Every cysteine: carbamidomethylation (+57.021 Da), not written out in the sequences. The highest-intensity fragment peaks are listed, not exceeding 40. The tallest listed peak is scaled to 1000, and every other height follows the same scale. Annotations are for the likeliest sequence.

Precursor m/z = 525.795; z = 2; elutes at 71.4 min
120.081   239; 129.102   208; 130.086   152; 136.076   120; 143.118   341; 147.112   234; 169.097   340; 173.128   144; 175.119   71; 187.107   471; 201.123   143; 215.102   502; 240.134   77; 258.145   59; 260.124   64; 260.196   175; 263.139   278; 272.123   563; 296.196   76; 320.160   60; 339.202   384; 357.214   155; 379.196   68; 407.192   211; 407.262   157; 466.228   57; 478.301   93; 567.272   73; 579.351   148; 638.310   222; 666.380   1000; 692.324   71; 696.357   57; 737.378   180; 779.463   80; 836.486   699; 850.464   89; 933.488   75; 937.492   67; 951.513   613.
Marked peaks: [(666.380, "y6"), (836.486, "y8"), (951.513, "y9"), (272.123, "b3"), (215.102, "b2"), (187.107, "a2"), (120.081, "F immonium"), (147.112, "y1"), (407.192, "internal STAF"), (129.102, "y1-H2O"), (260.196, "y2"), (407.262, "y3"), (130.086, "y1-NH3"), (579.351, "y5"), (478.301, "y4"), (779.463, "y7"), (240.134, "internal GIS-H2O"), (260.124, "internal STA"), (320.160, "internal TAF"), (258.145, "internal GIS")]
Putative IDs:
* VDGISTAFIK (99%)
Molecular formula: C48H79N11O15 | Bond coverage: 9 of 9 | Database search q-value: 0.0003 | Protein: MYND-type domain-containing protein (AXG93_4776s1400, A0A176VUD4) | Position in protein: 33-42 | Protein's organism: Marchantia polymorpha | Observed mass: 1049.575 Da
Likely also present: LSLVATGFDK (2+), giving b2 201.123, y4 466.228, y5 567.272, y6 638.310, y7 737.378, y8 850.464, y9 937.492

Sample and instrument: This sample is of Marchantia polymorpha origin. Proteins were digested with trypsin. Run on Q Exactive Plus, fragmented with HCD.